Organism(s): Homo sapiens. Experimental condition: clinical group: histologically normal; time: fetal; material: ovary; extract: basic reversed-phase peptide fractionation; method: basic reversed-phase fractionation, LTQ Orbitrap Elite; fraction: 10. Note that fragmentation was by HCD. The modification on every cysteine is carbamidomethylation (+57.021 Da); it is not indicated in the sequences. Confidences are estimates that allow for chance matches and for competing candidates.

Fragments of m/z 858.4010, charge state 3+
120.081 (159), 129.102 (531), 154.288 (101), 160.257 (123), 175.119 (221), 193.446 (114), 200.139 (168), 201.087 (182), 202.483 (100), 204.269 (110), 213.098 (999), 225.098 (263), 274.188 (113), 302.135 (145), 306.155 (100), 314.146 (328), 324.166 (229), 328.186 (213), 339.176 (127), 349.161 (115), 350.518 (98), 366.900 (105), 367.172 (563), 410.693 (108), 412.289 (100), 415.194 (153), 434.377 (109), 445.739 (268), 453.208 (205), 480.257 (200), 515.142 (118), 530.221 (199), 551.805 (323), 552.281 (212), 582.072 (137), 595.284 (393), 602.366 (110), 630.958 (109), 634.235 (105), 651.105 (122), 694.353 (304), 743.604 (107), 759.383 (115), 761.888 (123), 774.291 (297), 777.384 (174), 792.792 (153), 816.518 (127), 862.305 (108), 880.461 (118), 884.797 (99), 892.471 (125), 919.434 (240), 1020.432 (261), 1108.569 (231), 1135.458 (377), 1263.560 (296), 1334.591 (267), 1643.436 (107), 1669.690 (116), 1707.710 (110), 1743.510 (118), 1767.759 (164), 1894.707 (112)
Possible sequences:
  (+43.01)-VSHIDVITAEMAKDFVEDDTTHG (confidence 99%)
Modifications: carbamylation on the N-terminus; Calculated mass: 2572.1751 Da; Precursor mass error: +2.3 ppm; Intensity explained: 55%; Bond coverage: 14 of 22; Protein's organism: Homo sapiens; Residues whose order the peaks leave open: V1-H3, I7-E10, F15-V16, E17-D18, H22-G23
Explained peaks:
* 120.08 = Imm-F
* 200.14 = int(AK)
* 201.09 = int(AE)
* 213.10 = y2
* 225.10 = int(SH)
* 302.14 = int(TAE)
* 314.15 = y3
* 328.19 = int(IDV)
* 339.18 = a3
* 349.16 = b3-H2O
* 367.17 = b3
* 415.19 = y4
* 445.74 = b8-H2O²⁺
* 453.21 = int(SHID)
* 480.26 = b4
* 530.22 = y5
* 595.28 = b5
* 694.35 = b6
* 774.29 = y7
* 777.38 = b14²⁺
* 1020.43 = y9
* 1108.57 = b10
* 1135.46 = y10
* 1263.56 = y11
* 1334.59 = y12